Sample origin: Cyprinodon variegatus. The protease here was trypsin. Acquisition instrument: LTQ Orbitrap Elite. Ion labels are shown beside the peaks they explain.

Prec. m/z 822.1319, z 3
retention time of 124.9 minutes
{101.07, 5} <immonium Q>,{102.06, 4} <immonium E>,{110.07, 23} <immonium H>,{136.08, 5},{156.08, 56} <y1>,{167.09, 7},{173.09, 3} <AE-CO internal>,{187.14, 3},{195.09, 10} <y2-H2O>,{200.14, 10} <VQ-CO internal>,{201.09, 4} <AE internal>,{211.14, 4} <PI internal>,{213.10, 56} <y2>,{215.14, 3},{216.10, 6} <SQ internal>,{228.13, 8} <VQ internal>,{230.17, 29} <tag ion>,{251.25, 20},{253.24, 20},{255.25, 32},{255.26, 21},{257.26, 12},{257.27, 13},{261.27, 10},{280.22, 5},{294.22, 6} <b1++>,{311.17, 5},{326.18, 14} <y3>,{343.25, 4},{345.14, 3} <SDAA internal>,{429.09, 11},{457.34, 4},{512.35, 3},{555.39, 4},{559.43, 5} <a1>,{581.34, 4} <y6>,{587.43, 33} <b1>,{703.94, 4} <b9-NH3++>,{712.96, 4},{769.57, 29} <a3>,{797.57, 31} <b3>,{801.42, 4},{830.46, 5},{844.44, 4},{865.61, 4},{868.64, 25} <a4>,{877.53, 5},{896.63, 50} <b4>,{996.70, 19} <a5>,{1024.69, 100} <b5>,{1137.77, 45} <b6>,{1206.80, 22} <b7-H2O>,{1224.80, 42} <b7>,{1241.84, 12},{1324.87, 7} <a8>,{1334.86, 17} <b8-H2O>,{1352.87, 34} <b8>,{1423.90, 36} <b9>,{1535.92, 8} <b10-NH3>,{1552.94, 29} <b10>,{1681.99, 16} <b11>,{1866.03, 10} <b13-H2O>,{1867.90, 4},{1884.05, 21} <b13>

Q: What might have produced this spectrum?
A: [TMT6plex]-K[TMT6plex]PIVQLSQAEESDAALLGH
Estimated probability: 99%